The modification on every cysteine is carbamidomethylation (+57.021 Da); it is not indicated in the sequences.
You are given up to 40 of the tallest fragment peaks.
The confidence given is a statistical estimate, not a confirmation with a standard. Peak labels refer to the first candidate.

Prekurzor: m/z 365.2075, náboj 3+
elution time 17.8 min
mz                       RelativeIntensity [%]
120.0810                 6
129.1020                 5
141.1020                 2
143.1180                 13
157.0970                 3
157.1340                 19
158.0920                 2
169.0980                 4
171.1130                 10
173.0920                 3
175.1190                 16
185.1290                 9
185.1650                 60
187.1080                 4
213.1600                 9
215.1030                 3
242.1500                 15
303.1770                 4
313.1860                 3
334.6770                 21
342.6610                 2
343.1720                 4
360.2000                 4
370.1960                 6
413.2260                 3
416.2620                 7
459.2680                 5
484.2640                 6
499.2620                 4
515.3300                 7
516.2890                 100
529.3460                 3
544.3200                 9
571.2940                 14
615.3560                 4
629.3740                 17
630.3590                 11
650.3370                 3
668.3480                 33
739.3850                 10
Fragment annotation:
* 175.12 = y1 +R
* 413.23 = y3 +TH
* 484.26 = y4 +A
* 571.29 = y5 +S
* 668.35 = y6 +P
* 334.68 = y6++
* 739.39 = y7 +A
* 370.20 = y7++
* 185.13 = b2 +IA
* 242.15 = b3 +G
* 158.09 = y1-NH3
* 650.34 = y6-H2O
* 157.13 = a2
* 313.19 = int. AGIA
ID: IAGIAPSATHR [very strong]
Mods: none
Chemical formula: C47H80N16O14
Calculated monoisotopic mass: 1092.6040 Da
Intensity explained: 34%
Cleavages seen: 8 of 10
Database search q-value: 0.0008
From protein: Possible molybdopterin biosynthesis protein MoeW (moeW, P95234)
Protein positions: 204-214
Taxon: Mycobacterium tuberculosis
Observed mass: 1092.601 Da
Termini: one end was not made by the enzyme
Residues the ladder does not order: I1-A2, T9-H10

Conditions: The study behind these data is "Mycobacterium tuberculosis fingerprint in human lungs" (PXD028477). Organisms in this study: Homo sapiens and Mycobacterium tuberculosis H37Rv. Sample conditions: material: exhaled breath condensate; extract: total protein, trypsin digest. Cleaved with trypsin. Instrument = Q Exactive HF-X.